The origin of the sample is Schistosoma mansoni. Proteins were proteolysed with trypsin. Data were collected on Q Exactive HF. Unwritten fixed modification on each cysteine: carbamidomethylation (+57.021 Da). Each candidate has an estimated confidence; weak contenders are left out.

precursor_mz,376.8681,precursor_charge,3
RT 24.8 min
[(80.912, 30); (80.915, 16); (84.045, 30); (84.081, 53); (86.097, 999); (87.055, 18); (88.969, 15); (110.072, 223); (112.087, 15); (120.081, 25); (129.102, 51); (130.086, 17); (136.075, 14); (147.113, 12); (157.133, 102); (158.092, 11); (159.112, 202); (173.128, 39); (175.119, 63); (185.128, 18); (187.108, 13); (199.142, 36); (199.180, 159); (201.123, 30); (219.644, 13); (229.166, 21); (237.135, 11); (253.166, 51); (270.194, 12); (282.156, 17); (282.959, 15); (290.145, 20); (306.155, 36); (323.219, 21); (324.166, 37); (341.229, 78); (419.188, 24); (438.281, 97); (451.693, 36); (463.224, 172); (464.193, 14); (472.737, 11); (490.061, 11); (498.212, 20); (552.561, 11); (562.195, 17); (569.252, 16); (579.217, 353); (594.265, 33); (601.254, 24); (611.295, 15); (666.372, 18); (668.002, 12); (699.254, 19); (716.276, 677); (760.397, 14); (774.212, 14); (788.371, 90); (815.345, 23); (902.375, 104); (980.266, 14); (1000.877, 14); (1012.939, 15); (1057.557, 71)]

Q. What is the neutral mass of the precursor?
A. Evaluating 3 × (m/z − 1.00728) gives 1127.582 Da.

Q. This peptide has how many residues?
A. 10 residues.

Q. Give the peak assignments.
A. 175.119 y1+ +R, 463.224 y4+ +SNS, 594.265 y5+ +M, 788.371 y7+ +PP, 472.737 y8++ +R, 1057.557 y9+ +L, 185.128 b2+ +AL, 341.229 b3+ +R, 438.281 b4+ +P, 219.644 b4++, 666.372 b6+ +PM, 158.092 y1-NH3+, 323.219 b3-H2O+, 157.133 a2+, 270.194 internal LR, 86.097 imm(L/I), 87.055 imm(N), 112.087 imm(R-NH3)

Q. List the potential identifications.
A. ALRPPMSNSR - 0.99

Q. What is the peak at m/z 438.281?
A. The annotation at m/z 438.281 is b4+, which stands for the first 4 residues (ALRP), charge 1+.